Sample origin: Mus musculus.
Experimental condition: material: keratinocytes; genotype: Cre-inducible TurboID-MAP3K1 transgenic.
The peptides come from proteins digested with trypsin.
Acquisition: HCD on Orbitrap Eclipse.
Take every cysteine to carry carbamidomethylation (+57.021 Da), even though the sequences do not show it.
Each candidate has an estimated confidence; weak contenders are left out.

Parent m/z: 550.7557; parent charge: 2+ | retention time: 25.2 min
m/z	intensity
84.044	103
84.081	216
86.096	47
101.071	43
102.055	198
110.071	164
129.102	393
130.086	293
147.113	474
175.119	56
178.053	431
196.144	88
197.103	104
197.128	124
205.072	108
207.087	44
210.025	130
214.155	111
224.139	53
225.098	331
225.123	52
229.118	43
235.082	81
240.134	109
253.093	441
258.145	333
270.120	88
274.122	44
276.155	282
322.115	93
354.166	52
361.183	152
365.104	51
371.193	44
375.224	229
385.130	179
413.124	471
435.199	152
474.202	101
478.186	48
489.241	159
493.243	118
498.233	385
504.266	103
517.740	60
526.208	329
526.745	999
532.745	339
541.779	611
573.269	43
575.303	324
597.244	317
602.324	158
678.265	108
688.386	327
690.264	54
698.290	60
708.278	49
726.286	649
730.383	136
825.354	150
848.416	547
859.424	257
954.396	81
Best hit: (fo)-SHCIAEVEK
P(correct): 80%
Other contenders: S(fo)HCIAEVEK (confidence 10%)
The peaks do not settle the modification site.
Taxon: Bos taurus | Observed mass: 1099.497 Da
Peak annotations for the leading candidate: 84.044 (E-H2O immonium), 84.081 (K-NH3 immonium), 86.096 (L/I immonium), 102.055 (E immonium), 110.071 (H immonium), 129.102 (y1-H2O), 130.086 (y1-NH3), 147.113 (y1), 225.098 (a2), 229.118 (int. EV), 235.082 (b2-H2O), 253.093 (b2), 258.145 (y2-H2O), 274.122 (int. CI), 276.155 (y2), 375.224 (y3), 385.130 (a3), 413.124 (b3), 474.202 (int. CIAE), 493.243 (y8++), 504.266 (y4), 526.208 (b4), 575.303 (y5), 597.244 (b5), 688.386 (y6), 698.290 (a6), 708.278 (b6-H2O), 726.286 (b6), 825.354 (b7), 848.416 (y7), 954.396 (b8)